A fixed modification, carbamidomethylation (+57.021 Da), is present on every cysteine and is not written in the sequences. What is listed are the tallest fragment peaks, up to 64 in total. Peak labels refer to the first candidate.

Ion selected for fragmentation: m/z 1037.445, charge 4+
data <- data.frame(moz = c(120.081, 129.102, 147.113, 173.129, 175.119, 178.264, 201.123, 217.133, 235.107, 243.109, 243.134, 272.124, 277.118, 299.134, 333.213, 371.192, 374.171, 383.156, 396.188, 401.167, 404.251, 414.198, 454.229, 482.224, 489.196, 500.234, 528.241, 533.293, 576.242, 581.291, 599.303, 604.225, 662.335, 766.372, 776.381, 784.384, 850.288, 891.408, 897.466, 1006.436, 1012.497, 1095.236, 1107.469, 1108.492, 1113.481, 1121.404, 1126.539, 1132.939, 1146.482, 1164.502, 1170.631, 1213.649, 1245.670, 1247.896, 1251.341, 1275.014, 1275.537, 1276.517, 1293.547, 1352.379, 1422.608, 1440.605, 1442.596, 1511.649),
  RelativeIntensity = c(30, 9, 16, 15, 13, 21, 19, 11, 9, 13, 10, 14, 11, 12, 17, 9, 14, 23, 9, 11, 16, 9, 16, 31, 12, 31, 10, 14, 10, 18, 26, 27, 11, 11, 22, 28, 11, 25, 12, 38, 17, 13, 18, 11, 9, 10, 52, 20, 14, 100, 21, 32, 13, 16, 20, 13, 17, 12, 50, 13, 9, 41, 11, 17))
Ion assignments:
immonium F	120.08
y1-18	129.10
y1	147.11
a2	201.12
internal-NQ	243.11
internal-VGD	272.12
internal-FE	277.12
y3	333.21
internal-VGDV	371.19
internal-PFE	374.17
b4-18	383.16
b4	401.17
y4	404.25
internal-ALDN	414.20
b5-18	482.22
internal-PFED	489.20
b5	500.23
y5	533.29
b6-18	581.29
b6	599.30
internal-PFEDD	604.23
y6	662.34
b9-18	766.37
y7	776.38
b9	784.38
y8	891.41
b10	897.47
y9	1006.44
b11	1012.50
y10	1107.47
b12	1126.54
y11-18	1146.48
y11	1164.50
y12-18	1275.54
y12-17	1276.52
y12	1293.55
y13-18	1422.61
y13	1440.61
y14	1511.65
Matches:
1) EVGDVVGGALDNPFEDDMDGVDFNQAFEGTDDNEEASVK - secure
Formula: C174H256N44O72S
Matched intensity: 71%
Protein match: Condensin complex subunit 2 (BRN1, P38170)
Neutral mass: 4145.751 Da
Stretches of unproven order: E1-D4, G7-A9, P13-Q25, S37-V38

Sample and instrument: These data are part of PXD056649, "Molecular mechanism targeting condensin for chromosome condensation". This sample is of Saccharomyces cerevisiae origin. Conditions of this sample: material: recombinant full-length Sgo1 with condensin holo-complex; treatment: BS3 crosslinking; extract: gel band, GluC then trypsin digest. Digest: trypsin. The instrument used was Orbitrap Fusion Lumos.